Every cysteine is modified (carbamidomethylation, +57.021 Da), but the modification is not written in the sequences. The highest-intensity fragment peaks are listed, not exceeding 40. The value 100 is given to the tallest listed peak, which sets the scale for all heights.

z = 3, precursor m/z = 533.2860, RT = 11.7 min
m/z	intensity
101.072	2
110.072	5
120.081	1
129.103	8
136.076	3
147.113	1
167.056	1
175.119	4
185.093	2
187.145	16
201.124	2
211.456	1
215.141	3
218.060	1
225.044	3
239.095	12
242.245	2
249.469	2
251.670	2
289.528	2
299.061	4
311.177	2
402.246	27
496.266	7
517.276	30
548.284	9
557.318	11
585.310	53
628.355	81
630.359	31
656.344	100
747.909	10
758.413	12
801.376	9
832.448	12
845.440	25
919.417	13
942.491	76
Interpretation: RQAASAAPSQIDGVAR, probability 99%
Theoretical neutral mass: 1596.8332 Da; Error: +1.8 ppm; Bonds covered: 8 of 15; Species: Toxoplasma gondii; Neutral mass: 1596.836 Da; Stretches of unproven order: R1-A6, G13-A15
Labelled peaks:
175.119 → y1
402.246 → y4
517.276 → y5
630.359 → y6
758.413 → y7
845.440 → y8
942.491 → y9
585.310 → b6
656.344 → b7
496.266 → b5-H2O
557.318 → a6
628.355 → a7
185.093 → internal PS
101.072 → immonium Q

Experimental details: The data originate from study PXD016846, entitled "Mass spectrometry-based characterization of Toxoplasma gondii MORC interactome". Species in the dataset: Toxoplasma gondii RH and Toxoplasma gondii PRU. The sample: genotype: HA-Flag-tagged MORC, ku80 knockout; material: parasite cell extract, affinity purified eluate gel band; treatment: anti-FLAG pull-down of MORC. For digestion, trypsin was used.